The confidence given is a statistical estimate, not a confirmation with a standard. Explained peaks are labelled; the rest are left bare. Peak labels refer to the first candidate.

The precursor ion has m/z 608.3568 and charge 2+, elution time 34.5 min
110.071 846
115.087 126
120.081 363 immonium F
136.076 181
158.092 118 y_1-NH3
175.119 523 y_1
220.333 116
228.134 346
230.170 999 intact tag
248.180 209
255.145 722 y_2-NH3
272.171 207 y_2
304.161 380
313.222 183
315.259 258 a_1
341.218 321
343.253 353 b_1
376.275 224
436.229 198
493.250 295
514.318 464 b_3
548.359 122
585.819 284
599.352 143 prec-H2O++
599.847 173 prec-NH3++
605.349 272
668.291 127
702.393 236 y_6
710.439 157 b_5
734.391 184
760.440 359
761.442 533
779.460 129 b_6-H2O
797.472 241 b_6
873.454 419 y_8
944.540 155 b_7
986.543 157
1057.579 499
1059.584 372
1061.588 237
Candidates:
1. (tmt)-IGNPVSFPR (secure)
Calculated monoisotopic mass: 1214.6974 Da | Intensity explained: 46% | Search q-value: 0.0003 | Source protein: Threonine synthase (thrC, A0A6P1ZHD2) | Location: 322-330 | Organism: Oceanidesulfovibrio marinus | Measured neutral mass: 1214.699 Da | Cleavage: one end was not made by the enzyme | Residues the ladder does not order: G2-N3, P4-V5

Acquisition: In terms of species, the sample is from Oceanidesulfovibrio marinus. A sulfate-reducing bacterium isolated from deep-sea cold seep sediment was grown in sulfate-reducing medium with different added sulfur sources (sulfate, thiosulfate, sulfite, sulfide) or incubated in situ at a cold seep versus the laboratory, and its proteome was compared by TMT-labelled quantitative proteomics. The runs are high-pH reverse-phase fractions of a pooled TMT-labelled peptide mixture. Cleaved with trypsin. These are HCD spectra acquired on Q Exactive Plus.